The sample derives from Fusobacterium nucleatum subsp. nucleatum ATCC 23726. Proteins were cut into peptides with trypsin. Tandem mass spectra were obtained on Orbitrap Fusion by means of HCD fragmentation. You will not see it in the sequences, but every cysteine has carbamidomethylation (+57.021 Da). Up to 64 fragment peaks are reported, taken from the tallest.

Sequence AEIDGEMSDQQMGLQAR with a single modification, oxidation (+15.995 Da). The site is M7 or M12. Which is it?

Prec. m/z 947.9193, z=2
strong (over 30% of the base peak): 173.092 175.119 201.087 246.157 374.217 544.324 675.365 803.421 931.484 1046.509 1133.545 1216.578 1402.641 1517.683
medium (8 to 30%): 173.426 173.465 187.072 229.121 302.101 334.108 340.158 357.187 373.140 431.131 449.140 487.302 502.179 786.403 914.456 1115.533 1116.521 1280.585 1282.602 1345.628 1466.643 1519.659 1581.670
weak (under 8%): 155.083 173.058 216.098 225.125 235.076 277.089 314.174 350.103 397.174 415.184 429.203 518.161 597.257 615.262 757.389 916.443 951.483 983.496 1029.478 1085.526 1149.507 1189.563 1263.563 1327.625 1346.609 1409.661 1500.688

Putting the modification on M7 matches y6 at 675.365, y8 at 931.484 and y10 at 1133.545; putting it on M12 does not. The peptide is AEIDGEM[Oxidation]SDQQMGLQAR, with the modification on M7.

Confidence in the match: very strong
Labelled peaks: int(DG) at 173.058, a2 at 173.092, y1 at 175.119, int(GE) at 187.072, b2 at 201.087, int(ID) at 229.121, int(M[Oxidation]S) at 235.076, y2 at 246.157, int(EM[Oxidation]) at 277.089, int(DGE) at 302.101, b3 at 314.174, int(GEM[Oxidation]) at 334.108, int(M[Oxidation]SD) at 350.103, y3-17 at 357.187, y3 at 374.217, int(EIDG) at 415.184, b4 at 429.203, int(DGEM[Oxidation]) at 449.140, y4 at 487.302, y5 at 544.324, b6-18 at 597.257, b6 at 615.262, y6 at 675.365, y7-17 at 786.403, y7 at 803.421, y8-17 at 914.456, y8 at 931.484, y9-17 at 1029.478, y9 at 1046.509, y10-18 at 1115.533, y10-17 at 1116.521, y10 at 1133.545, y11-64 at 1216.578, y11-17 at 1263.563, y11 at 1280.585, y12-64 at 1345.628, y13-64 at 1402.641, y13 at 1466.643, y14-64 at 1517.683, y14 at 1581.670